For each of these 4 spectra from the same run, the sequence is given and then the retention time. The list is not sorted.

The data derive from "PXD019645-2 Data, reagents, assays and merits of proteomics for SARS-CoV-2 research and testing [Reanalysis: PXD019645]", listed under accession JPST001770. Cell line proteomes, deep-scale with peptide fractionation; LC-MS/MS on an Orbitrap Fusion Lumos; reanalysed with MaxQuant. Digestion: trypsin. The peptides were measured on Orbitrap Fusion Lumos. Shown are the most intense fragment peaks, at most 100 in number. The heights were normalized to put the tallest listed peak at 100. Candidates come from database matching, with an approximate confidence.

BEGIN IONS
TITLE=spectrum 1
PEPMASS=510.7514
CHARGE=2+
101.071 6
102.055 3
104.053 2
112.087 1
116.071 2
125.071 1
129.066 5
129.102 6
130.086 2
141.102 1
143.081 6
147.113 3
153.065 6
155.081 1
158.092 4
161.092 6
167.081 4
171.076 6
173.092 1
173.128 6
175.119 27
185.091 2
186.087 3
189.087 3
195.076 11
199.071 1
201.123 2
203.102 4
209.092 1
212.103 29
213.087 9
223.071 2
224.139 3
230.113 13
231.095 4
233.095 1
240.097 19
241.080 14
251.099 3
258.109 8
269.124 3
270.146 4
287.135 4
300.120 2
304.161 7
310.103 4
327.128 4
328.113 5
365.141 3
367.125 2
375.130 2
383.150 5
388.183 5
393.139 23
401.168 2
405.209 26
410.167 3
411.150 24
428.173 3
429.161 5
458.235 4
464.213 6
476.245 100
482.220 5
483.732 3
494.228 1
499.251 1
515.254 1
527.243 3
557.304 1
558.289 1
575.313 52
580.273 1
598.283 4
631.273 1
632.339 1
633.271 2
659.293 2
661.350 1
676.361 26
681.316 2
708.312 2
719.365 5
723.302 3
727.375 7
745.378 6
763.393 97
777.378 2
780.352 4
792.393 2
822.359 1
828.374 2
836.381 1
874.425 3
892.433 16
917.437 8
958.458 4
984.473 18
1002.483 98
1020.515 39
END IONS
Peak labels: 175.119 -> y(1) | 304.161 -> y(2) | 405.209 -> y(3) | 476.245 -> y(4) | 575.313 -> y(5) | 676.361 -> y(6) | 763.393 -> y(7) | 892.433 -> y(8) | 258.109 -> b(2) | 158.092 -> y(1)-17 | 287.135 -> y(2)-17 | 388.183 -> y(3)-17 | 458.235 -> y(4)-18 | 557.304 -> y(5)-18 | 558.289 -> y(5)-17 | 745.378 -> y(7)-18 | 874.425 -> y(8)-18 | 240.097 -> b(2)-18 | 241.080 -> b(2)-17 | 327.128 -> b(3)-18 | 328.113 -> b(3)-17 | 428.173 -> b(4)-18 | 429.161 -> b(4)-17 | 527.243 -> b(5)-18 | 598.283 -> b(6)-18 | 828.374 -> b(8)-18 | 101.071 -> a(1) | 230.113 -> a(2) | 155.081 -> internal AT-18 | 161.092 -> internal ST-28 | 171.076 -> internal ST-18 | 173.092 -> internal AT | 173.128 -> internal TV-28 | 189.087 -> internal ST | 201.123 -> internal TV | 203.102 -> internal TE-28 | 213.087 -> internal TE-18 | 231.095 -> internal TE | 102.055 -> E immonium | 112.087 -> R-17 immonium
Top hit: QESTVATER, probability 99%
RT (min): 3.3

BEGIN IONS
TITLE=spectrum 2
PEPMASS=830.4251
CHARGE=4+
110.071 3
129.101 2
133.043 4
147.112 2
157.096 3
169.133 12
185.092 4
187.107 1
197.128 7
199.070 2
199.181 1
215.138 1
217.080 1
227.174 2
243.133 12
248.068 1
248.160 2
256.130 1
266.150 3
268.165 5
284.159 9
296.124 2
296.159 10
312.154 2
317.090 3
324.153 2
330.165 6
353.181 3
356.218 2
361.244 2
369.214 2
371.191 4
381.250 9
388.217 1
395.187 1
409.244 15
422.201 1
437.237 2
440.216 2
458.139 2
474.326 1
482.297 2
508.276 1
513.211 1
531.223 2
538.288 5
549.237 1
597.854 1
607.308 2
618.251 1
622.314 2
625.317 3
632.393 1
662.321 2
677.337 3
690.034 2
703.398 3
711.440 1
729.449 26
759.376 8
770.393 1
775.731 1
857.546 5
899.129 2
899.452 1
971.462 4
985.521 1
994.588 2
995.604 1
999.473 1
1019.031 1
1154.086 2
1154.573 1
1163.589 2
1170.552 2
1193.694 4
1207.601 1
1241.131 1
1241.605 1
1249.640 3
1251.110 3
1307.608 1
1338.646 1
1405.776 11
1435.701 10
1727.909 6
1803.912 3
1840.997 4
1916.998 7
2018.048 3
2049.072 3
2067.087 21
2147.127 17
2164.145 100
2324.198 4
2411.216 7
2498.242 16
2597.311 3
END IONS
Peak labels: 147.112 -> y(1) | 248.160 -> y(2) | 361.244 -> y(3) | 474.326 -> y(4) | 632.393 -> y(6) | 729.449 -> y(7) | 857.546 -> y(8) | 994.588 -> y(9) | 1193.694 -> y(11) | 1405.776 -> y(13) | 703.398 -> y(13)^2 | 1727.909 -> y(16) | 1840.997 -> y(17) | 985.521 -> y(18)^2 | 2067.087 -> y(19) | 2164.145 -> y(20) | 2324.198 -> y(21) | 2411.216 -> y(22) | 2498.242 -> y(23) | 1249.640 -> y(23)^2 | 2597.311 -> y(24) | 296.159 -> b(3) | 409.244 -> b(4) | 538.288 -> b(5) | 625.317 -> b(6) | 129.101 -> y(1)-18 | 711.440 -> y(7)-18 | 356.218 -> y(7)-18^2 | 2049.072 -> y(19)-18 | 2147.127 -> y(20)-17 | 1154.086 -> y(21)-17^2 | 607.308 -> b(6)-18 | 268.165 -> a(3) | 381.250 -> a(4) | 157.096 -> internal SP-28 | 169.133 -> internal PV-28 | 185.092 -> internal SP | 187.107 -> internal VS | 197.128 -> internal PV | 199.070 -> internal ES-18 | 199.181 -> internal IL-28 | 215.138 -> internal TI | 217.080 -> internal ES | 227.174 -> internal IL | 243.133 -> internal LE | 248.068 -> internal SC(cam) | 256.130 -> internal PGT | 266.150 -> internal SPV-18 | 284.159 -> internal SPV | 312.154 -> internal LES-18 | 324.153 -> internal PPE | 330.165 -> internal LES | 369.214 -> internal PGTI | 371.191 -> internal SPVS | 437.237 -> internal PPEL | 482.297 -> internal PGTIL | 508.276 -> internal PPELA | 531.223 -> internal PVSSC(cam) | 549.237 -> internal PDAQH | 622.314 -> internal PPELAN | 662.321 -> internal PELANH | 677.337 -> internal PDAQHK | 110.071 -> H immonium | 133.043 -> C(cam) immonium
Top hit: (pyro)-QAILESPVSSC(cam)PPELANHPDAQHKPGTILTK, probability 99%
RT (min): 11.4

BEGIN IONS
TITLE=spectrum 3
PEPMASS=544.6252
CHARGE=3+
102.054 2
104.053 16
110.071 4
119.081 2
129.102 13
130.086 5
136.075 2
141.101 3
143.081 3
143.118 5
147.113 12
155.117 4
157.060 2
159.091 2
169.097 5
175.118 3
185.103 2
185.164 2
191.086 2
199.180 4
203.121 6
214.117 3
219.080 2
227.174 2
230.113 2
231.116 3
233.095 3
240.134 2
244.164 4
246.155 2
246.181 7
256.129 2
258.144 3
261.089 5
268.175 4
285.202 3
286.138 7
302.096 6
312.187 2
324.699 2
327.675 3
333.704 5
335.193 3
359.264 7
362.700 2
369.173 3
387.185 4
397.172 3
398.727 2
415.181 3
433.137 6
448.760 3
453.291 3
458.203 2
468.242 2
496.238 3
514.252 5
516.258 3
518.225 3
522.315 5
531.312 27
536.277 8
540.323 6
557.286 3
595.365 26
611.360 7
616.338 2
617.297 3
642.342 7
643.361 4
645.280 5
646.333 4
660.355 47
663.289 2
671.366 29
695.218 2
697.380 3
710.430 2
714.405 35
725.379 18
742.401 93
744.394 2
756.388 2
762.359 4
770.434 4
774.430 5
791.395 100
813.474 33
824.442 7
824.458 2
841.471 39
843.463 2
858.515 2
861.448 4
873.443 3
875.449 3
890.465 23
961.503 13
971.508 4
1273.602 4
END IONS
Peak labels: 147.113 -> y(1) | 246.181 -> y(2) | 359.264 -> y(3) | 531.312 -> y(5) | 660.355 -> y(6) | 791.395 -> y(7) | 890.465 -> y(8) | 961.503 -> y(9) | 285.202 -> b(2) | 453.291 -> b(4) | 540.323 -> b(5) | 671.366 -> b(6) | 742.401 -> b(7) | 841.471 -> b(8) | 1273.602 -> b(12) | 129.102 -> y(1)-18 | 130.086 -> y(1)-17 | 642.342 -> y(6)-18 | 873.443 -> y(8)-17 | 617.297 -> y(12)-17^2 | 268.175 -> b(2)-17 | 522.315 -> b(5)-18 | 327.675 -> b(6)-17^2 | 725.379 -> b(7)-17 | 362.700 -> b(7)-18^2 | 824.442 -> b(8)-17 | 714.405 -> a(7) | 813.474 -> a(8) | 141.101 -> internal PA-28 | 169.097 -> internal PA | 191.086 -> internal SM-28 | 203.121 -> internal VM-28 | 219.080 -> internal SM | 231.116 -> internal VM | 233.095 -> internal ME-28 | 256.129 -> internal PAS | 261.089 -> internal ME | 286.138 -> internal GDL | 302.096 -> internal EGD | 415.181 -> internal EGDL | 433.137 -> internal MEGD | 458.203 -> internal PASMA | 102.054 -> E immonium | 104.053 -> M immonium
Top hit: KRPASMAVMEGDLVK, probability 99%
RT (min): 8.4

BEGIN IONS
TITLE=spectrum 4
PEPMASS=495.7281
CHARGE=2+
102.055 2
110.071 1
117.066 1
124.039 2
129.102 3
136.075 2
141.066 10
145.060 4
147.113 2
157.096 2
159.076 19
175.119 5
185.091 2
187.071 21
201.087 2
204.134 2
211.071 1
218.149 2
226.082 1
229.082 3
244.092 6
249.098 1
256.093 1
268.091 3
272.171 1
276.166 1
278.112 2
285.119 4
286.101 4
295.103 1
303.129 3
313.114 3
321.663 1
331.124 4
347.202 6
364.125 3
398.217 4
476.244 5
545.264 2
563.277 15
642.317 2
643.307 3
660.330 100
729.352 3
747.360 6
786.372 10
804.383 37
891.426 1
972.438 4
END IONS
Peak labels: 175.119 -> y(1) | 276.166 -> y(2) | 347.202 -> y(3) | 476.244 -> y(4) | 563.277 -> y(5) | 660.330 -> y(6) | 747.360 -> y(7) | 804.383 -> y(8) | 187.071 -> b(2) | 244.092 -> b(3) | 331.124 -> b(4) | 545.264 -> y(5)-18 | 642.317 -> y(6)-18 | 643.307 -> y(6)-17 | 321.663 -> y(6)-18^2 | 729.352 -> y(7)-18 | 786.372 -> y(8)-18 | 226.082 -> b(3)-18 | 313.114 -> b(4)-18 | 159.076 -> a(2) | 303.129 -> a(4) | 117.066 -> internal GS-28 | 145.060 -> internal GS | 157.096 -> internal SP-28 | 185.091 -> internal SP | 201.087 -> internal EA | 102.055 -> E immonium
Top hit: GEGSPSEATR, probability 99%
RT (min): 2.8